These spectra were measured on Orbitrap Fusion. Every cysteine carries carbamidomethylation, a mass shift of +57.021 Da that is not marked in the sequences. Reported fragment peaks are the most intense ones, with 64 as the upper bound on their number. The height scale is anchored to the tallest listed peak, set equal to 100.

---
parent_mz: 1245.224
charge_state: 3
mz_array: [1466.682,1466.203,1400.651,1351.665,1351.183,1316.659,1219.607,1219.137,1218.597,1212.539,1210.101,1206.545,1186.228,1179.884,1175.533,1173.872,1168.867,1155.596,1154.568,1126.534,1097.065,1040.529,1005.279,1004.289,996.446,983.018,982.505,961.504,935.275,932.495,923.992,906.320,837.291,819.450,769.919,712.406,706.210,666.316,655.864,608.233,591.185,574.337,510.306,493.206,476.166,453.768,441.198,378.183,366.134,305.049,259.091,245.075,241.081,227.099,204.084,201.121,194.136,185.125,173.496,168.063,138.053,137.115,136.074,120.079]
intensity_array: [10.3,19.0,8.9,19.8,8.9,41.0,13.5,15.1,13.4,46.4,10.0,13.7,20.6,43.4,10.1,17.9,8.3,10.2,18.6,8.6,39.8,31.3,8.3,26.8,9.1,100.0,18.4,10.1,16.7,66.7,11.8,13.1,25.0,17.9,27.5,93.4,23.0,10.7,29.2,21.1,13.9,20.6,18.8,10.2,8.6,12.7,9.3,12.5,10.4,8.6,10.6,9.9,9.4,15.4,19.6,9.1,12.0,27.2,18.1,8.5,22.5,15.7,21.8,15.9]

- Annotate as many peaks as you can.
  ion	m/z
y1	185.125
y7 2+	453.768
y8 2+	510.306
y9 2+	574.337
y10 2+	655.864
y11 2+	712.406
y12 2+	769.919
y13 2+	819.450
y15 2+	932.495
y16 2+	983.018
y17 2+	1040.529
y18 2+	1097.065
y19 2+	1154.568
y20 2+	1218.597
y22 2+	1316.659
b2	194.136
b4	476.166
b5	591.185
b6	706.210
b9	935.275
y15-NH3 2+	923.992
y20-NH3 2+	1210.101
y23-H3PO4 2+	1351.183
b4-H3PO4	378.183
b5-H3PO4	493.206
b6-H3PO4	608.233
b9-H3PO4	837.291
b10-H3PO4	1004.289
parent-H3PO4 3+	1212.539
int PE	227.099
int PEVD	441.198
immonium Y	136.074
b10-H3PO4 M+1	1005.279
y23-H3PO4 2+ M+1	1351.665

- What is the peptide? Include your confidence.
  1. K(+8.01)GS(+79.97)DDDGGDS(+79.97)PVQDIDTPEVDLYQLQVNTLR(+10.01)R(+10.01) (99%)

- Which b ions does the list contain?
  b2, b4, b5, b6 and b9.